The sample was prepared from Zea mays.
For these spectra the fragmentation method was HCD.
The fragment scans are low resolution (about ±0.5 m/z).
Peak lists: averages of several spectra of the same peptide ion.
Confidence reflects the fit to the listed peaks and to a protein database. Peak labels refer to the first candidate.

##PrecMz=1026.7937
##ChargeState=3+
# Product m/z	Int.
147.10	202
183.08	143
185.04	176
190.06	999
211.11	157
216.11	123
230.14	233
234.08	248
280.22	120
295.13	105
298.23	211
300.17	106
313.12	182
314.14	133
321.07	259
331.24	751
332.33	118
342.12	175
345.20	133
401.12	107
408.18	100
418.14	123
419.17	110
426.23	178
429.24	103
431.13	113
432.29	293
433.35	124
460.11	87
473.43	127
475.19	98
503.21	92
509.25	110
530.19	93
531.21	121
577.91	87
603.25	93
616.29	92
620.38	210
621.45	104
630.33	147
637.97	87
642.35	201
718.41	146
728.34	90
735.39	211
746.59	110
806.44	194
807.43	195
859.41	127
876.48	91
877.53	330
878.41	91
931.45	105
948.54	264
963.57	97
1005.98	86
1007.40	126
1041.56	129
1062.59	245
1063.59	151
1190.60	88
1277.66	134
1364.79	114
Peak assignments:
y1 +K 147.10
y2 +S 234.08
y3 +P 331.24
y4 +T 432.29
y6 +ST 620.38
y7 +D 735.39
y8 +A 806.44
y9 +A 877.53
y10 +A 948.54
y11 +N 1062.59
y12 +Q 1190.60
y13 +S 1277.66
y14 +S 1364.79
y7-NH3 718.41
y10-NH3 931.45
y6 iso1 621.45
y9 iso1 878.41
y11 iso1 1063.59
Best hit: MM(ox)PLSQTDFSPSQFTSSQNAAADSTTPSK
Match confidence: tentative
Other contenders: M(ox)MPLSQTDFSPSQFTSSQNAAADSTTPSK - tentative